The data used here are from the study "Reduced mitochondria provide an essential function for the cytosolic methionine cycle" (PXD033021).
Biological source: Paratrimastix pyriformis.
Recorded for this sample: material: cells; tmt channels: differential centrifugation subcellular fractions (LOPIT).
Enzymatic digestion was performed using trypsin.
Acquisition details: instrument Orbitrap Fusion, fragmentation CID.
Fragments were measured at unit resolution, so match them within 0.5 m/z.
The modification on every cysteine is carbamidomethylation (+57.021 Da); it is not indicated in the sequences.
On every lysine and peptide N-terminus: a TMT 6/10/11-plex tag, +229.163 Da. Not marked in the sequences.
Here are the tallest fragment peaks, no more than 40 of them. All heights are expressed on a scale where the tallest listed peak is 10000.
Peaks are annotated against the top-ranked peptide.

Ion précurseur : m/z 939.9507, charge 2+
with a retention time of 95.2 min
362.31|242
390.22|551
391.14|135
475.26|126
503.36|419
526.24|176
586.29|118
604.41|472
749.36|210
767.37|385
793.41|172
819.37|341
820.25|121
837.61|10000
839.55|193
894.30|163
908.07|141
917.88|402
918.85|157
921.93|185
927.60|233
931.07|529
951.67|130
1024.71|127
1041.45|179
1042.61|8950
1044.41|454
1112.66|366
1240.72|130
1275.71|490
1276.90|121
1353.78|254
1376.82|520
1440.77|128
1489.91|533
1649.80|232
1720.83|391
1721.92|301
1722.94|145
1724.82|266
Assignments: 837.61 = y7; 1112.66 = y9; 1275.71 = y10; 1376.82 = y11; 1489.91 = y12; 390.22 = b1; 503.36 = b2; 604.41 = b3; 767.37 = b4; 927.60 = b5; 1042.61 = b6; 1240.72 = b8; 1353.78 = b9; 1440.77 = b10; 749.36 = b4-H2O; 362.31 = a1; 931.07 = p-H2O++; 391.14 = b1 isotope; 1276.90 = y10 isotope
Peptide: CLTYCDPTLSTYR (secure, 99%)
Monoisotopic mass: 1877.8855 Da | Mass error: +0.7 ppm | Cleavages seen: 9 of 12 | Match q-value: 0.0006 | Protein match: Tenascin (PAPYR_951, A0ABQ8UT77) | Protein positions: 3427-3439 | Species: Paratrimastix pyriformis | Precursor neutral mass: 1877.887 Da | Peptide ends: one end was not made by the enzyme